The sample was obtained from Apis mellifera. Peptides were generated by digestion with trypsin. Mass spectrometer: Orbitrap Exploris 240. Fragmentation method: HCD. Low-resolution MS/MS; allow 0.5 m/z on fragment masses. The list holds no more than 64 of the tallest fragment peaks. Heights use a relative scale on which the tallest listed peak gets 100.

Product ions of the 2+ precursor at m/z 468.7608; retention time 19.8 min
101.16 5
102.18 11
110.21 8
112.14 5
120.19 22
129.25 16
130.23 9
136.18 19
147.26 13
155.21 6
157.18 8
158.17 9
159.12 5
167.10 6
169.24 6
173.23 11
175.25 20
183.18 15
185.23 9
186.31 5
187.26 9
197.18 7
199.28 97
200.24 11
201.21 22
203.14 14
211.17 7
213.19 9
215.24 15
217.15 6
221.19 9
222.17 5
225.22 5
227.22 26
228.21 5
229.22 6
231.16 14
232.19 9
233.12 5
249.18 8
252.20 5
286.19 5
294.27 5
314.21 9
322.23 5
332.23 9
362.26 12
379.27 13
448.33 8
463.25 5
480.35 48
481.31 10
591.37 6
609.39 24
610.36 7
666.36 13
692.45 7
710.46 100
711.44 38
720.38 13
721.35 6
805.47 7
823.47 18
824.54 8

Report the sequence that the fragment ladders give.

The neutral mass calculated from the precursor m/z 468.7608 and charge 2+ is 935.507 Da.

y ladder, starting at 19.018 for water plus a proton, read from the C-terminus:
y1 175.25: +156.23 = R
y2 232.19: +56.94 = G
y3 379.27: +147.08 = F
y4 480.35: +101.08 = T
y5 609.39: +129.04 = E
y6 710.46: +101.07 = T
y7 823.47: +113.01 = L/I
Remaining mass between the last y ion and MH+: 113.04 = L/I

The peptide LLTETFGR is the match, with a theoretical mass of 935.508 Da. Note that the steps do not separate L from I.

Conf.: confident, 99%
Ion assignments:
- y6, 710.46
- a2, 199.28
- y4, 480.35
- y6+i, 711.44
- b2, 227.22
- y5, 609.39
- immonium F, 120.19
- y1, 175.25
- y7, 823.47
- y2-NH3, 215.24
- y3, 379.27
- y3-NH3, 362.26
- y4+i, 481.31
- y1-NH3, 158.17
- y2, 232.19
- y7+i, 824.54
- y1-H2O, 157.18
- y7-H2O, 805.47
- y6-H2O, 692.45
- y5+i, 610.36
- y5-H2O, 591.37
- y4-NH3, 463.25